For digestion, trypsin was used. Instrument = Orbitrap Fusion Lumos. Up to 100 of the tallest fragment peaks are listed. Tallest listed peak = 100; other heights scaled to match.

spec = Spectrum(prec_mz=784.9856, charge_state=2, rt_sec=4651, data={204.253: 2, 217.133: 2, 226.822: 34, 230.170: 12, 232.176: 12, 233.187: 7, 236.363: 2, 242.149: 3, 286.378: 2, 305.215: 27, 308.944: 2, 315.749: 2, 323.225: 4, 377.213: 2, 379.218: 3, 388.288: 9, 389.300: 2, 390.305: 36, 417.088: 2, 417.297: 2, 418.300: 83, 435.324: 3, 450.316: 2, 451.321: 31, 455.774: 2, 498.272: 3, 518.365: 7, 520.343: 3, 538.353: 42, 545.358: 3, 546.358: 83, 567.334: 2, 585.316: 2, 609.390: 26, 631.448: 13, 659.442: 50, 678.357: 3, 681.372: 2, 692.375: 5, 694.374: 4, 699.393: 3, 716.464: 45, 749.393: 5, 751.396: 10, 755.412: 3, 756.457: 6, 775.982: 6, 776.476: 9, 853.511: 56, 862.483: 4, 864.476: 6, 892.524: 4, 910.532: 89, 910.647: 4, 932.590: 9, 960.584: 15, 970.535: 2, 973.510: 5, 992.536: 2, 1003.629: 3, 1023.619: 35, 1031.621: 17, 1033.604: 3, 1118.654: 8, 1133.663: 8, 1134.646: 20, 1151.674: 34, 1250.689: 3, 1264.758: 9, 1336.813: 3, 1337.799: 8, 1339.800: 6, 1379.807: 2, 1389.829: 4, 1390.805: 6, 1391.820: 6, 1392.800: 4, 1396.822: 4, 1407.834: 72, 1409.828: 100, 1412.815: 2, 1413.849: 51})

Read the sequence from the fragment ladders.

For precursor m/z 784.9856 and charge 2+: neutral mass 1567.957 Da.

y series, C-terminal end first, starting from the mass of water plus a proton (19.018):
y1 451.321: +432.303 = K(+304.21)
y2 538.353: +87.032 = S
y3 609.390: +71.037 = A
y4 756.457: +147.067 = F
y5 853.511: +97.054 = P
y6 910.532: +57.021 = G
y7 1023.619: +113.087 = L/I
y8 1151.674: +128.055 = Q
How far from the last y ion to MH+? 417.29 = L/I with the terminal +304.21

b ions in order from the N-terminus, measured from a proton (1.007):
b1 418.300: +417.293 = L/I with the terminal +304.21
b2 546.358: +128.058 = Q
b3 659.442: +113.084 = L/I
b4 716.464: +57.022 = G
b6 960.584: +244.120 = possibly F + P, or L/I + M
b7 1031.621: +71.037 = A
b8 1118.654: +87.033 = S
From the last b ion to the whole peptide (MH+ - H2O): 432.30 = K(+304.21)

Record: peptide (tmtpro)-IQLGPFASK(tmtpro), matched; mass 1567.958 Da, calculated. Note that the steps do not separate L from I.

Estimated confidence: 99%
Matched peaks: 242.15 [internal-QL] | 305.22 [tag ion] | 390.31 [a_1+] | 418.30 [b_1+] | 451.32 [y_1+] | 455.77 [y_6++] | 518.37 [a_2+] | 520.34 [y_2-H2O+] | 538.35 [y_2+] | 546.36 [b_2+] | 567.33 [y_8-H2O++] | 609.39 [y_3+] | 631.45 [a_3+] | 659.44 [b_3+] | 716.46 [b_4+] | 756.46 [y_4+] | 775.98 [precursor-H2O++] | 776.48 [precursor-NH3++] | 853.51 [y_5+] | 892.52 [y_6-H2O+] | 910.53 [y_6+] | 932.59 [a_6+] | 960.58 [b_6+] | 1003.63 [a_7+] | 1023.62 [y_7+] | 1031.62 [b_7+] | 1118.65 [b_8+] | 1133.66 [y_8-H2O+] | 1134.65 [y_8-NH3+] | 1151.67 [y_8+]